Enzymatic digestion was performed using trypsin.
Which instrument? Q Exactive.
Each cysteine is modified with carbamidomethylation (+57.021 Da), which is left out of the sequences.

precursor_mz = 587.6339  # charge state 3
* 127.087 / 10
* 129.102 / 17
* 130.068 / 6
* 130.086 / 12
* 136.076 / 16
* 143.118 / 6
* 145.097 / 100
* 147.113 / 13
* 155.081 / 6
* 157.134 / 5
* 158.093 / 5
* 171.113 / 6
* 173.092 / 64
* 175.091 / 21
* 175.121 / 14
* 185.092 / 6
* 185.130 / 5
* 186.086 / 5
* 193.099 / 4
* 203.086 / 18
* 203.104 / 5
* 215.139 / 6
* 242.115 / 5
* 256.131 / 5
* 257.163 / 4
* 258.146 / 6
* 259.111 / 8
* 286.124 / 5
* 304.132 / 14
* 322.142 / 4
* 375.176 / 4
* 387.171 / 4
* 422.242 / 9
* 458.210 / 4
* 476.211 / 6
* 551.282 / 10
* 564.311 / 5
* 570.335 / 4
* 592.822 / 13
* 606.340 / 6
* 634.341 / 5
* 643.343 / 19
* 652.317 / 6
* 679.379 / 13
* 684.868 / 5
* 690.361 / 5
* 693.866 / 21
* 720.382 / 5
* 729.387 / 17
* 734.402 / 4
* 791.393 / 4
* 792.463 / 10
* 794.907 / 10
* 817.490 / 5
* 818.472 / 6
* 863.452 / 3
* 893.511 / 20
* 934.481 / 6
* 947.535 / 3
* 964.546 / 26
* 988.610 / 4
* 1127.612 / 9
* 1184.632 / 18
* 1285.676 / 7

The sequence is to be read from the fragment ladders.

The neutral mass calculated from the precursor m/z 587.6339 and charge 3+ is 1759.880 Da.

Starting from water plus a proton (19.018), the y series reads from the C-terminus:
y1 147.113: +128.095 = K
y3 422.242: +275.129 = a gap (could be F + Q, or K + M(+15.99), in either order)
y4 551.282: +129.040 = E
y5 679.379: +128.097 = K
y6 792.463: +113.084 = L/I
y7 893.511: +101.048 = T
y8 964.546: +71.035 = A
y9 1127.612: +163.066 = Y
y10 1184.632: +57.020 = G
y11 1285.676: +101.044 = T
Interval from the last y ion to the full peptide (MH+): 475.21 = an unassigned stretch

Start at 1.007 (a proton) and follow the b series from the N-terminus:
b2 173.092: +172.085 = a gap (could be A + T, in either order)
b3 304.132: +131.040 = M

Joining the ladders at b 304.132 and y 1285.676: 172.09 = a gap (could be A + T, in either order)

Sequence with mass gaps: (172.085 Da)M(172.09 Da)TGYATLKE(275.129 Da)K. L = Leu or Ile.

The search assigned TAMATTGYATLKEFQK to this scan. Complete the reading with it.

TA weighs 172.085, for the gap of 172.085.
AT weighs 172.085, for the gap of 172.09.
FQ weighs 275.127, for the gap of 275.129.
The whole peptide comes to 1759.881 Da, against 1759.880 measured.

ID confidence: 0.99
Fragment annotation:
- 145.10: a(2)
- 173.09: b(2)
- 964.55: y(8)
- 693.87: y(12) 2+
- 175.09: internal AM-CO
- 893.51: y(7)
- 643.34: y(11) 2+
- 1184.63: y(10)
- 203.09: internal AM
- 729.39: y(13) 2+
- 129.10: y(1)-H2O
- 136.08: immonium Y
- 304.13: b(3)
- 592.82: y(10) 2+
- 147.11: y(1)
- 679.38: y(5)
- 130.09: y(1)-NH3
- 792.46: y(6)
- 551.28: y(4)
- 794.91: y(14) 2+
- 422.24: y(3)
- 1127.61: y(9)
- 1285.68: y(11)
- 258.15: y(2)-NH3
- 215.14: internal TL
- 185.09: internal TT-H2O
- 155.08: b(2)-H2O
- 564.31: y(9) 2+
- 634.34: y(11)-H2O 2+
- 720.38: y(13)-H2O 2+
- 286.12: b(3)-H2O
- 684.87: y(12)-H2O 2+
- 203.10: internal TT
- 322.14: internal TGY
- 458.21: b(5)-H2O
- 257.16: y(2)-H2O